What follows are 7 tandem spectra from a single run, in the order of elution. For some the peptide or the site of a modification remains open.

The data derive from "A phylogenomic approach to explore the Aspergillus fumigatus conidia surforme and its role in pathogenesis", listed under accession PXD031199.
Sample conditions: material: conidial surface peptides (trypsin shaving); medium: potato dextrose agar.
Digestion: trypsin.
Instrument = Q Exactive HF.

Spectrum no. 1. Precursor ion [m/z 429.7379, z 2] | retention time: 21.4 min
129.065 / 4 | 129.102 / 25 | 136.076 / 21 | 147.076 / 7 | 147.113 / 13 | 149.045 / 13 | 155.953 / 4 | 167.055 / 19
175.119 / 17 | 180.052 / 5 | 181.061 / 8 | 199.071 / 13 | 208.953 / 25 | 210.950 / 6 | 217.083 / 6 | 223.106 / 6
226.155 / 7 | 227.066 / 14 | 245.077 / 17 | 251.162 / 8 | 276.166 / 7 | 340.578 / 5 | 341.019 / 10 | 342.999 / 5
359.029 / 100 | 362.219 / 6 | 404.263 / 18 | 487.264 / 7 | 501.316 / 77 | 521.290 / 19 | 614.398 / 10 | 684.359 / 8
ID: EDLPKTR (99%)
Fragment annotation:
y1 175.119
a2 217.083
b2-H2O 227.066
b2 245.077
y4²⁺ 251.162
y2 276.166
y3 404.263
y4 501.316
y5 614.398
b6 684.359

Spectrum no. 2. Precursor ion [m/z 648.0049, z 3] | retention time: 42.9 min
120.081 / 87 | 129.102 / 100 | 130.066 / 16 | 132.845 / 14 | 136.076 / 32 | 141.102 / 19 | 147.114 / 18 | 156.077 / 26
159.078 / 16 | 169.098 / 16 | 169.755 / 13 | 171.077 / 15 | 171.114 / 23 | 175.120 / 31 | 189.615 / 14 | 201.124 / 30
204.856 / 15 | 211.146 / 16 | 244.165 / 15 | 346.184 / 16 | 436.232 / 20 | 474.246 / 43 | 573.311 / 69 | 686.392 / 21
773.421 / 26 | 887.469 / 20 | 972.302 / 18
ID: TPDSVIKDAQNSIVQGGGR (90%)
Fragment annotation:
a2 171.114
y1 175.120
y4 346.184
y5 474.246
y6 573.311
y7 686.392
y8 773.421
y9 887.469

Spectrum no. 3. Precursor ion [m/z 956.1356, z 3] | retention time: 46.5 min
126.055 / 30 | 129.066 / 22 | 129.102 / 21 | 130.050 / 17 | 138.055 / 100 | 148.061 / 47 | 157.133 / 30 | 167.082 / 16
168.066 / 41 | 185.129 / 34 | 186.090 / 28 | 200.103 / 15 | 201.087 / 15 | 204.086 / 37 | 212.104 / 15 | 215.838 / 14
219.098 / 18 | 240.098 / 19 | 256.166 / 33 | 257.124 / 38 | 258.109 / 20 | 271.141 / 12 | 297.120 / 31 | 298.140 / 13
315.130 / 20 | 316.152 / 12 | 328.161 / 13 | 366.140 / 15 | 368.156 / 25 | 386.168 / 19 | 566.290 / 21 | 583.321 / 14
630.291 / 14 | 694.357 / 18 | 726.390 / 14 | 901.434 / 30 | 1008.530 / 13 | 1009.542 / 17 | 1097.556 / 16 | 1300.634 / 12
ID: ALAAQQLAEQQRIAEQQAAEGQEGAGAE (30%); else ALAAQQLAEQQRLAEQQAAEGQEGAGAE (30%)
Fragment annotation (best match):
y1-H2O 130.050
y1 148.061
a2 157.133
b2 185.129
int. AGA 200.103
y2-H2O 201.087
y2 219.098
b3 256.166
int. GAGA 257.124
y3-H2O 258.109
int. AAQ 271.141
int. EGQ-H2O 297.120
int. EGQ 315.130
int. AQQ 328.161
y5-H2O 386.168
b6-NH3 566.290
b6 583.321

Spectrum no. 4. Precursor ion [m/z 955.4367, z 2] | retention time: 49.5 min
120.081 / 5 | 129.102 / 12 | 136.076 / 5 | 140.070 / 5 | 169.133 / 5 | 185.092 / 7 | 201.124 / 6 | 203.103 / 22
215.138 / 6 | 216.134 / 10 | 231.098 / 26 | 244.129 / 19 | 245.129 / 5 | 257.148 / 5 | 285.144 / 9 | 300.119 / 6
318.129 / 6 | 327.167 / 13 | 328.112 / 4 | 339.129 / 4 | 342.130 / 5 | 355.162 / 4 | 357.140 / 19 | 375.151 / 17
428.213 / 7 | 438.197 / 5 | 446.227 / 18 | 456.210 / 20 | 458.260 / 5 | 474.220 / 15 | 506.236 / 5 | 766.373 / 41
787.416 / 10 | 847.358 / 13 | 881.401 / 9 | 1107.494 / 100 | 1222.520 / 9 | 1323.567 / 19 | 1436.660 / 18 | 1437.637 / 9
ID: TESGVITDPEDSRFDLE (99%)
Fragment annotation:
imm F 120.081
a2 203.103
int. IT 215.138
b2 231.098
int. SGV 244.129
b3-H2O 300.119
b3 318.129
int. DPE 342.130
b4-H2O 357.140
b4 375.151
a5 446.227
b5-H2O 456.210
b5 474.220
int. DSRF 506.236
y6 766.373
y7 881.401
y9 1107.494
y10 1222.520
y11 1323.567
y12 1436.660

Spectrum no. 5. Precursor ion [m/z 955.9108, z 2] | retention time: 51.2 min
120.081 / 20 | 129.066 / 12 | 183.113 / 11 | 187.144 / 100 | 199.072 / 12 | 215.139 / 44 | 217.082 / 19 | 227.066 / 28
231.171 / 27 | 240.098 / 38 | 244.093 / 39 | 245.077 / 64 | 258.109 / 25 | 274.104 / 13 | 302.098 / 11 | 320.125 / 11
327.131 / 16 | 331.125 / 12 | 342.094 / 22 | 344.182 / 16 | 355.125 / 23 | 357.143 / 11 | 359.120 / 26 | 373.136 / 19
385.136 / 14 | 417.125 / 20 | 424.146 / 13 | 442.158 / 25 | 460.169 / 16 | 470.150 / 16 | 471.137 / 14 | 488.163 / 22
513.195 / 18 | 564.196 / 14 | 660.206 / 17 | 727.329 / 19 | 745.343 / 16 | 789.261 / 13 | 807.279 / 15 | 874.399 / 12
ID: TIEQSDAFGDEDQDEVL (80%)
Fragment annotation:
imm F 120.081
a2 187.144
b2 215.139
y2 231.171
int. SDA 274.104
int. GDE 302.098
int. FGD 320.125
int. QSD 331.125
b3 344.182
int. EDQ-H2O 355.125
int. DQD 359.120
int. EDQ 373.136
int. GDED 417.125
int. EQSD 460.169
int. DEDQ 488.163
b7-H2O 727.329
b7 745.343
b8-H2O 874.399

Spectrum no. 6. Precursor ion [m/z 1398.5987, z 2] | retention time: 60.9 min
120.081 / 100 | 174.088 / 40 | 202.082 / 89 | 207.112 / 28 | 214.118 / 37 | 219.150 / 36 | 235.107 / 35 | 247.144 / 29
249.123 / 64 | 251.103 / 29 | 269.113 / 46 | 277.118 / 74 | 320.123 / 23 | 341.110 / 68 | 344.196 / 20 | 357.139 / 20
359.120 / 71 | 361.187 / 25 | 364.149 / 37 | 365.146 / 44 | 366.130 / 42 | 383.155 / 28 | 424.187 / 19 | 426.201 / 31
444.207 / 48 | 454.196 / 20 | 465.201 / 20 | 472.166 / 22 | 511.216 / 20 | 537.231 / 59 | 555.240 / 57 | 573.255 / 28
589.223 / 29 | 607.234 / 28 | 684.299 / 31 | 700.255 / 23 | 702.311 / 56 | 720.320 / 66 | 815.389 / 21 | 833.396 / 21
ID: EGGDITFIGGPSGDDGGNSASFEFVNSY (60%)
Fragment annotation:
imm F 120.081
int. NS-CO 174.088
int. NS 202.082
int. SF-CO 207.112
int. VN 214.118
int. FV-CO 219.150
int. SF 235.107
int. FV 247.144
int. TF 249.123
y2-H2O 251.103
y2 269.113
int. FE 277.118
b4-H2O 341.110
int. PSGD 357.139
b4 359.120
int. FVN 361.187
int. SFE 364.149
y3-H2O 365.146
y3-NH3 366.130
y3 383.155
int. FEF 424.187
b5-H2O 454.196
y4-NH3 465.201
int. PSGDD 472.166
int. SFEF 511.216
b6-H2O 555.240
b6 573.255
b7-H2O 702.311
b7 720.320
b8-H2O 815.389
b8 833.396

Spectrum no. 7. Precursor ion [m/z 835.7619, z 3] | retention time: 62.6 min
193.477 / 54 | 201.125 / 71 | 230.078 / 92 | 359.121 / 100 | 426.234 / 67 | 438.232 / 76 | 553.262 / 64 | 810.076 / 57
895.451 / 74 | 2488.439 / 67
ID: NDELSSIDLPSLQVVTGAIDFSGK (60%)
Fragment annotation:
int. LS 201.125
b2 230.078
b3 359.121
int. PSLQ 426.234
y4 438.232
y5 553.262
y9 895.451